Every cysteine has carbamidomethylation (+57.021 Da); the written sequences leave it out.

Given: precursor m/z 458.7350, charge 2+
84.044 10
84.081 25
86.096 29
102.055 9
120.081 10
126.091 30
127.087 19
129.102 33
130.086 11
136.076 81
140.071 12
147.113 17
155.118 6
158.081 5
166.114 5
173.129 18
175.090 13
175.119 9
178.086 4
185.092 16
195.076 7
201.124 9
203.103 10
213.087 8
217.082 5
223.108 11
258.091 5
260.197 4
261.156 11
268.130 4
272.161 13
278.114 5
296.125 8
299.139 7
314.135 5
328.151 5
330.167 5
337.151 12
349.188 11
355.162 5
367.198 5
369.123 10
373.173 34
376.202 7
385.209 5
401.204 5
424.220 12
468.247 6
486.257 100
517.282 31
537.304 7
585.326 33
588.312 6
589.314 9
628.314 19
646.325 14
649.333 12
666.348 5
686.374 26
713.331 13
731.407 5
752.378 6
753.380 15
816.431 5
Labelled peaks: none made
Best hit: unassigned
Measured neutral mass: 915.455 Da

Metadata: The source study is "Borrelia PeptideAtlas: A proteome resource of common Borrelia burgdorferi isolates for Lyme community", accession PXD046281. The sample was sourced from Borreliella burgdorferi. Conditions of this sample: run type: fraction series; strain: B31-5A4; extract: total proteome, high pH reversed-phase fractionation; fraction: fraction 8.